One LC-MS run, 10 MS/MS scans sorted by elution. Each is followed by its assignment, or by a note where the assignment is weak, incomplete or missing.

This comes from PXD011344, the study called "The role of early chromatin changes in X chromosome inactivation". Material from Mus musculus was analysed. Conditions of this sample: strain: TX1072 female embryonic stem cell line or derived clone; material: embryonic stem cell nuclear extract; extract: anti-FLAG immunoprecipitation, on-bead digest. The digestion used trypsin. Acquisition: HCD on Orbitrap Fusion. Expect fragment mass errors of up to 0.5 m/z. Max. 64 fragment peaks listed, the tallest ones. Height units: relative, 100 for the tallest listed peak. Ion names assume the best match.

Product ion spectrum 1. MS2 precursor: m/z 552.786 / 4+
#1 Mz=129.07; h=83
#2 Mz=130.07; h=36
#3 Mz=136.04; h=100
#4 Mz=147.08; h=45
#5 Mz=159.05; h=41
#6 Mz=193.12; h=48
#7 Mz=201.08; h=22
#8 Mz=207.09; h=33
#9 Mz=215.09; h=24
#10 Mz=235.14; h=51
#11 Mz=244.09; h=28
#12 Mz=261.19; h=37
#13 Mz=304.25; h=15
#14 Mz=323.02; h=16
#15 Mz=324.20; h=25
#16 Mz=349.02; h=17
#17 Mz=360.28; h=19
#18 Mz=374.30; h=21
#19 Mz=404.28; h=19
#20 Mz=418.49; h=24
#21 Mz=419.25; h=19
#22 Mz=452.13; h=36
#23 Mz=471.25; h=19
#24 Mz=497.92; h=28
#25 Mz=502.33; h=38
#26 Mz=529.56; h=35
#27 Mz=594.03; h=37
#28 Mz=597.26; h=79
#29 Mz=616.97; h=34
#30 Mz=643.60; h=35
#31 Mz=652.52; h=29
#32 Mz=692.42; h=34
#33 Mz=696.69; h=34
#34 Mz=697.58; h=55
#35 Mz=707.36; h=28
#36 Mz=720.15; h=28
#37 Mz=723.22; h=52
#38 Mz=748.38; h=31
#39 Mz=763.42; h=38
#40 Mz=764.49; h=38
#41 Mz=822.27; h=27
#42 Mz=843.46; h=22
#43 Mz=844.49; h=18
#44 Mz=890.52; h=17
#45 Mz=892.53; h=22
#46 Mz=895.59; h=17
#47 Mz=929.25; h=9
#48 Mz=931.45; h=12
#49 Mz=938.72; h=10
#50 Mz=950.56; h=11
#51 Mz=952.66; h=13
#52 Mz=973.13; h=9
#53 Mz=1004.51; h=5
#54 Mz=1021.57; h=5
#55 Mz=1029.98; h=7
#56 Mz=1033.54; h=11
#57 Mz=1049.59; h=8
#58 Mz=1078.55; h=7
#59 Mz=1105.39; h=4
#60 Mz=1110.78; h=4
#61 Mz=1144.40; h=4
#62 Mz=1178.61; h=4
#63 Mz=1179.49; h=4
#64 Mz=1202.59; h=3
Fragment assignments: nothing assigned
Top hit: unidentified
Precursor neutral mass: 2207.115 Da

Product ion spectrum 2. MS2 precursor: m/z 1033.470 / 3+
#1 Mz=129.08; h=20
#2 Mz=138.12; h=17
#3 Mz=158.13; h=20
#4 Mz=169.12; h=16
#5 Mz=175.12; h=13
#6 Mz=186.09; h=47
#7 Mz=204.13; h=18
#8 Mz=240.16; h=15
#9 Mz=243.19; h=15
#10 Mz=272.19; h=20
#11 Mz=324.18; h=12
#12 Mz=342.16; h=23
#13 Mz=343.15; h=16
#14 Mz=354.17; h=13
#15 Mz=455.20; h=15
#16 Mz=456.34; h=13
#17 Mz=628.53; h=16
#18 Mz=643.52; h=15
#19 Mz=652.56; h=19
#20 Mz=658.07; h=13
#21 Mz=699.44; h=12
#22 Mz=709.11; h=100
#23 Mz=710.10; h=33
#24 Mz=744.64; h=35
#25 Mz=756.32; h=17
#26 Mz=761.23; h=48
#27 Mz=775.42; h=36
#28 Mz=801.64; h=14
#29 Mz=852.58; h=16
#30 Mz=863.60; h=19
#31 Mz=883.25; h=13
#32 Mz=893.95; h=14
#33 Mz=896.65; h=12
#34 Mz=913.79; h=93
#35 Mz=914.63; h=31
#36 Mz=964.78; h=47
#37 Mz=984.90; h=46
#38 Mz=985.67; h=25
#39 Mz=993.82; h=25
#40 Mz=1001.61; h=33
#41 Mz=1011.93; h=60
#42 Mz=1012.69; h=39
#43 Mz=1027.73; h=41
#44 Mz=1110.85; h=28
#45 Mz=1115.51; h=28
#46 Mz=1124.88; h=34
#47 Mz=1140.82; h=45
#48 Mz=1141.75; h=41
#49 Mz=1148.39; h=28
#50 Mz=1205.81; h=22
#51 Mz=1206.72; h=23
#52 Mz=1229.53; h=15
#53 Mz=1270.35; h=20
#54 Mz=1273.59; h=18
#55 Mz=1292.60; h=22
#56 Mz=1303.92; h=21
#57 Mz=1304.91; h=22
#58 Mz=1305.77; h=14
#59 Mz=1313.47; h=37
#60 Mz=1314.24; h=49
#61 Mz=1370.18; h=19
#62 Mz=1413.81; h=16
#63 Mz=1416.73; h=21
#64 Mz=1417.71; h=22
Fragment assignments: nothing assigned
Top hit: no reliable match
Precursor neutral mass: 3097.388 Da

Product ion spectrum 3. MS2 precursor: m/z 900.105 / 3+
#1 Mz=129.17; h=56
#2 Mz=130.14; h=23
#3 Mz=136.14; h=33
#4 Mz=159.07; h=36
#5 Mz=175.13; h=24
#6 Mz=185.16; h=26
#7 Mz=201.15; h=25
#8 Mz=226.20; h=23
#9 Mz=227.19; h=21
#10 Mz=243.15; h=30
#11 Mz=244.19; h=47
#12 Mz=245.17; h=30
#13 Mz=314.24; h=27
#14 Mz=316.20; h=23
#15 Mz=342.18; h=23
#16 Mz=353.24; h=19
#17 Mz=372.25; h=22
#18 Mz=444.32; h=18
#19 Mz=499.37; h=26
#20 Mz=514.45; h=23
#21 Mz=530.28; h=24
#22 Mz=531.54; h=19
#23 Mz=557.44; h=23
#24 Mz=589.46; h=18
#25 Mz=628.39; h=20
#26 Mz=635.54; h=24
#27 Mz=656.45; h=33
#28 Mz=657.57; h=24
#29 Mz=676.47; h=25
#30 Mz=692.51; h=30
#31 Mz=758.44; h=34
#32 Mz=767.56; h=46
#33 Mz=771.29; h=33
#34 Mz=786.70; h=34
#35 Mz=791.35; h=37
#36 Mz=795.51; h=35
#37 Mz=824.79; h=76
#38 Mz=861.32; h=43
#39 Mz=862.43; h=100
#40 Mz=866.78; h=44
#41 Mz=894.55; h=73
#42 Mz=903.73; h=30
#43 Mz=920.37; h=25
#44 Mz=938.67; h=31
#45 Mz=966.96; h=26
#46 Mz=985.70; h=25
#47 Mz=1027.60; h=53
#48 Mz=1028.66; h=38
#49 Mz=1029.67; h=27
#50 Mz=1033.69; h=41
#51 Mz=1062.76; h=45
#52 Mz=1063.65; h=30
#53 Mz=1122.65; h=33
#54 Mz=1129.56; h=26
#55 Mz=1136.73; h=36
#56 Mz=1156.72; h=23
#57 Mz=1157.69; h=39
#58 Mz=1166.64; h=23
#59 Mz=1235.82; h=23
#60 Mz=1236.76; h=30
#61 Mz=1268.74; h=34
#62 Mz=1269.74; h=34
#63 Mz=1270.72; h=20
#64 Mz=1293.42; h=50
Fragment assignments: nothing assigned
Top hit: unknown
Precursor neutral mass: 2697.293 Da

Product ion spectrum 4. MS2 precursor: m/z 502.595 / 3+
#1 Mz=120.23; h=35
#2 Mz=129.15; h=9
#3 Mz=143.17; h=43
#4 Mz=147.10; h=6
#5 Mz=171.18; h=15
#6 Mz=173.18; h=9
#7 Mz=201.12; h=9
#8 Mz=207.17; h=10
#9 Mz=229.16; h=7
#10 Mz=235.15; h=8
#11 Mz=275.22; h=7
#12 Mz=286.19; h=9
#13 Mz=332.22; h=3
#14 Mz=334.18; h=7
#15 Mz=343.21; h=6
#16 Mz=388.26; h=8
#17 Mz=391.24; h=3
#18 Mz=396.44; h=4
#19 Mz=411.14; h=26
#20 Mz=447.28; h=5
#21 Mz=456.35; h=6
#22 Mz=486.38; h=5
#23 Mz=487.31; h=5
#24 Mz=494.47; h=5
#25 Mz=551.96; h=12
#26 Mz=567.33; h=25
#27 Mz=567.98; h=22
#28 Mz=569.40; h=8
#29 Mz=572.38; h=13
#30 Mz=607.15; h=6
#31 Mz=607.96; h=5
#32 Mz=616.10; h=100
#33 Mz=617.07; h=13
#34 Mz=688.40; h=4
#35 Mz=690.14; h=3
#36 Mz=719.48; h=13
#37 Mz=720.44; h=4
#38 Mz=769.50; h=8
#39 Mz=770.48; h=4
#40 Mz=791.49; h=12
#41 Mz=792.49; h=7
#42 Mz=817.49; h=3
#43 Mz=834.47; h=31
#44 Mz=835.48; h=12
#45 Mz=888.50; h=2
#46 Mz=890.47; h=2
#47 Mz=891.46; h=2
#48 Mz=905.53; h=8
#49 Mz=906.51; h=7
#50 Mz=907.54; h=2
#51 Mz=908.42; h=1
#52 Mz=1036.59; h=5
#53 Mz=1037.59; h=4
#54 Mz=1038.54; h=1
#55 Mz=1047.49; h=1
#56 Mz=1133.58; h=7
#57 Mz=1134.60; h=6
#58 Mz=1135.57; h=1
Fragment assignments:
616.10	y10²⁺
120.23	immonium F
411.14	y10³⁺
567.33	y9²⁺
791.49	y6
129.15	b2 or y1-H2O
905.53	y7
1133.58	y9
792.49	y6 13C
1134.60	y9 13C
147.10	y1
1036.59	y8
396.44	y6²⁺
391.24	y3
888.50	y7-NH3
Top hit: AGFPPMNPFRFPK
Posterior probability: 98%
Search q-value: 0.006
Source protein: G-protein coupled receptor-associated sorting protein 1 (Gprasp1, Q5U4C1)
Residues: 1020-1032
Precursor neutral mass: 1504.763 Da

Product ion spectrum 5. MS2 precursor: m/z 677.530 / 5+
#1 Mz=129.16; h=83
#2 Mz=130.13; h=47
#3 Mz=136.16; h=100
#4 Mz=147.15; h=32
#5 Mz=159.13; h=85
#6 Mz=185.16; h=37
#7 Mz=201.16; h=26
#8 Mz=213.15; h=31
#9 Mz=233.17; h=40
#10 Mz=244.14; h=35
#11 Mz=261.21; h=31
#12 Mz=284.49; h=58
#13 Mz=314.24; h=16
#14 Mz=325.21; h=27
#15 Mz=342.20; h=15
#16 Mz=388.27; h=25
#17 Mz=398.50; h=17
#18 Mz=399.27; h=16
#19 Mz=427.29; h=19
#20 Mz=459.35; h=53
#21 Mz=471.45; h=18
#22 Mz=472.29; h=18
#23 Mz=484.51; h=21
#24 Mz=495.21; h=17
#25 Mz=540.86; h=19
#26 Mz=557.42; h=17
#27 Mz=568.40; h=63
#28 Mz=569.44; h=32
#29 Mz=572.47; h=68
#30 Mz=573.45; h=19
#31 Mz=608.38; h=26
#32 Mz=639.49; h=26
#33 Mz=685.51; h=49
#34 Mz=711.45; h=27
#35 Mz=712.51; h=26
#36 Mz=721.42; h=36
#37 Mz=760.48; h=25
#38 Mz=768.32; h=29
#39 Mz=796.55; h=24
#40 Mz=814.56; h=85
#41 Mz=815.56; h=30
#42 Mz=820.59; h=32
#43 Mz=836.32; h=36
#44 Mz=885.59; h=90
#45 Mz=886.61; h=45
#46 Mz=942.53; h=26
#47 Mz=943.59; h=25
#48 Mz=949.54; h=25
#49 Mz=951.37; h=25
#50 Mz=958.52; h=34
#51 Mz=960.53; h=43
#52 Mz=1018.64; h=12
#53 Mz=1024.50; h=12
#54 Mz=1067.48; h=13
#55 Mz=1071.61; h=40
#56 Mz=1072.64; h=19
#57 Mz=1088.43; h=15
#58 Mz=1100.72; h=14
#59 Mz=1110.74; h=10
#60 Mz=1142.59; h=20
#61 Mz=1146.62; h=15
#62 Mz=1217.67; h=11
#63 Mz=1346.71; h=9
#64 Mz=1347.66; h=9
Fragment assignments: nothing assigned
Top hit: no confident match
Precursor neutral mass: 3382.614 Da

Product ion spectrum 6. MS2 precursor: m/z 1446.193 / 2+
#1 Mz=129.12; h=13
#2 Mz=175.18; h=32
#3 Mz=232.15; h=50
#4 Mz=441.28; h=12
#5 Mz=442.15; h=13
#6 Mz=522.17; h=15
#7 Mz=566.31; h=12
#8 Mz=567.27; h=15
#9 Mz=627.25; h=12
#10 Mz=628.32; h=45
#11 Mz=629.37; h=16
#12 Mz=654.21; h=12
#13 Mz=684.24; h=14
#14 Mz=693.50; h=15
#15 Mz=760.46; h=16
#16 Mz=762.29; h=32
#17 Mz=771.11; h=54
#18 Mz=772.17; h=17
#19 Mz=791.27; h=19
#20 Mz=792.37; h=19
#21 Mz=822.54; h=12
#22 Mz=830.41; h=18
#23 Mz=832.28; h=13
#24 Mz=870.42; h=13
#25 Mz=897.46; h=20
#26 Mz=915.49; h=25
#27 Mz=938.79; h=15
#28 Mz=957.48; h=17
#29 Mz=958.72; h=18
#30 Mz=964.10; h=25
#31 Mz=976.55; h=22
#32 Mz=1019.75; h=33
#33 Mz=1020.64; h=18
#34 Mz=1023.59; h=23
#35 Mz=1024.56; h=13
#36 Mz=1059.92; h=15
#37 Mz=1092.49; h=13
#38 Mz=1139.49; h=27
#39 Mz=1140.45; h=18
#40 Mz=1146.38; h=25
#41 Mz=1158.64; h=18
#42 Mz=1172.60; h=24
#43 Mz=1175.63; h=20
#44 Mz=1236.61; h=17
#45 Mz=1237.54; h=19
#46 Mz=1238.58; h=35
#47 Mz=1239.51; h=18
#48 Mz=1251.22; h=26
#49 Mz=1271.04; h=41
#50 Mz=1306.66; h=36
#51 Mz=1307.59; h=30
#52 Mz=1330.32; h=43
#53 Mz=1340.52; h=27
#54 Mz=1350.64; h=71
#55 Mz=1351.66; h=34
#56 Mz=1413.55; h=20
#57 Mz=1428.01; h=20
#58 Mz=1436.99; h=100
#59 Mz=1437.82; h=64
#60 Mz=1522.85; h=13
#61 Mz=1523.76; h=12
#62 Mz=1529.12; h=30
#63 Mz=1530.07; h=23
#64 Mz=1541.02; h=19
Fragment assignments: nothing assigned
Top hit: unassigned
Precursor neutral mass: 2890.371 Da

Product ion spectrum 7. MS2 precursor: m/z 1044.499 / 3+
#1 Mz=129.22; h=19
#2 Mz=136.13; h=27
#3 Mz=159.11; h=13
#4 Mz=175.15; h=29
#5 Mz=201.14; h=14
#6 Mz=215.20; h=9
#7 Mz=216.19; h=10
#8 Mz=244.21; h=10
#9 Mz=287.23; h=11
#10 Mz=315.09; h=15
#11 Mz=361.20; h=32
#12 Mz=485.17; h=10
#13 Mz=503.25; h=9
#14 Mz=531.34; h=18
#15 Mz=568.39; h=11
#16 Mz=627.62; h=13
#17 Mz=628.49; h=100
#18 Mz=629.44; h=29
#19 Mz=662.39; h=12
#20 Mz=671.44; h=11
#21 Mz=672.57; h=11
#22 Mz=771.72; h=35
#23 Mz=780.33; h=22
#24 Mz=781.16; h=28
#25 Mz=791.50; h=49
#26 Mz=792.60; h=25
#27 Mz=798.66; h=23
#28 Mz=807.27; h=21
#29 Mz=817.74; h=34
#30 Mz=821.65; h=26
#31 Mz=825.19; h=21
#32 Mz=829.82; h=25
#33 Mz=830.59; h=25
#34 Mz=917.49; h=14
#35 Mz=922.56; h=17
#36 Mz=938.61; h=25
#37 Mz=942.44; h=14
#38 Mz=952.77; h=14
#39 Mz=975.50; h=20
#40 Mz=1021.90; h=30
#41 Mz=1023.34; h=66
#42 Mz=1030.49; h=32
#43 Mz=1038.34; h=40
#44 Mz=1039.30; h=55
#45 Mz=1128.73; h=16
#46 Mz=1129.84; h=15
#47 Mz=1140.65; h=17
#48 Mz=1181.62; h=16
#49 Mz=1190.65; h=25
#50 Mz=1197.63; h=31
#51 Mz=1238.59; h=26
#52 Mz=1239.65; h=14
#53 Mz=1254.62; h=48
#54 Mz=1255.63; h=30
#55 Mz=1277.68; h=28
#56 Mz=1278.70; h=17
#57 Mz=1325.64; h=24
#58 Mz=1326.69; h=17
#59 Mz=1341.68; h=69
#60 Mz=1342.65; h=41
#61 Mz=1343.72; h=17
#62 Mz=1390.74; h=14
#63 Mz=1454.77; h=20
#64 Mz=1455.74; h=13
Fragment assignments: nothing assigned
Top hit: no confident match
Precursor neutral mass: 3130.475 Da

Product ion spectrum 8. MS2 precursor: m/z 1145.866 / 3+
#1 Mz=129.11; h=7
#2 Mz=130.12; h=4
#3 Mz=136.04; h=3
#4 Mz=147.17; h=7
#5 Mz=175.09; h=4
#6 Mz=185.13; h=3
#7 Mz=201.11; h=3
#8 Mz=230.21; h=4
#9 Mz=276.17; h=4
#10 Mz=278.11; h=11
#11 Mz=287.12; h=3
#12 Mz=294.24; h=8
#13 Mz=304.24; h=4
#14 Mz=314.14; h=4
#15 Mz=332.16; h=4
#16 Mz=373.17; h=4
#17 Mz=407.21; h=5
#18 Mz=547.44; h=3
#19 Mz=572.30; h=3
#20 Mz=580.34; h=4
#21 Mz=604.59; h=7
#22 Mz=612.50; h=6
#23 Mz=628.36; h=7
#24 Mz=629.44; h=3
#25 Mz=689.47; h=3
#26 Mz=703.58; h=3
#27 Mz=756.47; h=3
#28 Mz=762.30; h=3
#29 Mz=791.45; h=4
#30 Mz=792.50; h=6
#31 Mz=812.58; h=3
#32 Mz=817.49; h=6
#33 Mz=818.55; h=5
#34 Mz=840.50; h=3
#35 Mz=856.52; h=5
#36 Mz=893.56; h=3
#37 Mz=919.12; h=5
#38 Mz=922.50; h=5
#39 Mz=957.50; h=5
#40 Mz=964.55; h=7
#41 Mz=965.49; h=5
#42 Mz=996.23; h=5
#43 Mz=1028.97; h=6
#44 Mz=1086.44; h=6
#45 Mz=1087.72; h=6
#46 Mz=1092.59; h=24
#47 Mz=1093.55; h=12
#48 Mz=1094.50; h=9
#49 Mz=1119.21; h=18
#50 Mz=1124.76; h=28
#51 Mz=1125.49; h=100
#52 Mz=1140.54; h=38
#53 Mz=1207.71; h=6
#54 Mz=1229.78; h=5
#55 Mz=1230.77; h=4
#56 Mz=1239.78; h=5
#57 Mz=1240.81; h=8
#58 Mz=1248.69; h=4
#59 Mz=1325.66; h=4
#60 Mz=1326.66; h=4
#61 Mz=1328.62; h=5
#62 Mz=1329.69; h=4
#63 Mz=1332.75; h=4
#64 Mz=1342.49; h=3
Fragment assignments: nothing assigned
Top hit: no confident match
Precursor neutral mass: 3434.576 Da

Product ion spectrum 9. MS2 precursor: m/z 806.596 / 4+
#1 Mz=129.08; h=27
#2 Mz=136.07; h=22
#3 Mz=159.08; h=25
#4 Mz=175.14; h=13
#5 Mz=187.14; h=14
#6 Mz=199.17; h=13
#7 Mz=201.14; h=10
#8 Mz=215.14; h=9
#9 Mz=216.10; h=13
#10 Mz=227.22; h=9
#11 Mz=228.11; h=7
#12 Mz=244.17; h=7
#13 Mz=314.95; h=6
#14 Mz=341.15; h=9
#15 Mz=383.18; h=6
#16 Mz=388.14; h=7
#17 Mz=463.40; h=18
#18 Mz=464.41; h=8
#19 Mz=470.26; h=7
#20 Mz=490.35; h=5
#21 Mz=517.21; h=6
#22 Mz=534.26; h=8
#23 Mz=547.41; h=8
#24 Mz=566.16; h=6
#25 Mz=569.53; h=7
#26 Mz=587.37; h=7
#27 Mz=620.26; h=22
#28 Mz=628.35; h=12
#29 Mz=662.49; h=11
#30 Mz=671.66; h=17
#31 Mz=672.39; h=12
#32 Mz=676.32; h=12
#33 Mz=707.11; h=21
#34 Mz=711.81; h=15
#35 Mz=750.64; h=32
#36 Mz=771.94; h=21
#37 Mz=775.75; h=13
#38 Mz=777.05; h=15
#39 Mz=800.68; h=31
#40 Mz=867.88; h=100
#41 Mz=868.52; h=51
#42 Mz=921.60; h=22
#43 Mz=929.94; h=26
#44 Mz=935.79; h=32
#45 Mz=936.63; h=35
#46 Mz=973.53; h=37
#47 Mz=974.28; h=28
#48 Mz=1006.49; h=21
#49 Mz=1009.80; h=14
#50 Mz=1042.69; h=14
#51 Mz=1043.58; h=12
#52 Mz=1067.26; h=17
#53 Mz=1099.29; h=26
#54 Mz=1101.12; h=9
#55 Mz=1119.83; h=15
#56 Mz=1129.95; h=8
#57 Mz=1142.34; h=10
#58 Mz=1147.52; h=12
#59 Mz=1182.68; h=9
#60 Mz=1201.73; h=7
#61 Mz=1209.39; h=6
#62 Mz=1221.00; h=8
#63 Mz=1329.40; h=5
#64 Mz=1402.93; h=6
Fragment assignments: nothing assigned
Top hit: unknown
Precursor neutral mass: 3222.355 Da

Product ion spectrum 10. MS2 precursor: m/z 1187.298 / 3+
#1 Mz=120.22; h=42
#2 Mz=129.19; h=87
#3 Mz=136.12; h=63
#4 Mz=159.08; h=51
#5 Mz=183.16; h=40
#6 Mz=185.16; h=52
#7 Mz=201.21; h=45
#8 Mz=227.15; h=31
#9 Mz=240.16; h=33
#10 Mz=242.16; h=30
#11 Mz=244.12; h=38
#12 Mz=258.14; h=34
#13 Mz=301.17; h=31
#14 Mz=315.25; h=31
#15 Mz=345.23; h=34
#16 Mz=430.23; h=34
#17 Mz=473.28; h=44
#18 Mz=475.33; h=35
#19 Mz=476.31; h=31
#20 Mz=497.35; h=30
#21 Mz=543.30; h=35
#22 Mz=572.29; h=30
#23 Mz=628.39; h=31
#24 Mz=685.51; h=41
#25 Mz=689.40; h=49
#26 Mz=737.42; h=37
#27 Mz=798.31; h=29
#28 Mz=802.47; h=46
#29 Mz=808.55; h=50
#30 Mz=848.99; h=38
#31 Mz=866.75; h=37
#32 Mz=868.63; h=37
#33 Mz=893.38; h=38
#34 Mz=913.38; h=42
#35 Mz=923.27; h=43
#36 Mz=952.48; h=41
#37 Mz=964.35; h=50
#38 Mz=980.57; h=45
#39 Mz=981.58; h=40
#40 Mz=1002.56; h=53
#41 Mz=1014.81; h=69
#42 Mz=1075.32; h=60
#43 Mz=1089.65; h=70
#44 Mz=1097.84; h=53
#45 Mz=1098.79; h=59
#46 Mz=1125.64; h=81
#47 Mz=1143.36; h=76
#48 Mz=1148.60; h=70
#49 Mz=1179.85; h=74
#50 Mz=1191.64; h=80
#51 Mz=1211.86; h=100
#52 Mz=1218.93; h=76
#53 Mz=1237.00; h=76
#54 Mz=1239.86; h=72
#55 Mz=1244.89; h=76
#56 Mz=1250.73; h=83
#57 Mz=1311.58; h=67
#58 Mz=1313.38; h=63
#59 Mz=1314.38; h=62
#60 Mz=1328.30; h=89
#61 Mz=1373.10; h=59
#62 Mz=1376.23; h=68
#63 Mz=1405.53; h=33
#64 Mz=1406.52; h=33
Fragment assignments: nothing assigned
Top hit: unidentified
Precursor neutral mass: 3558.872 Da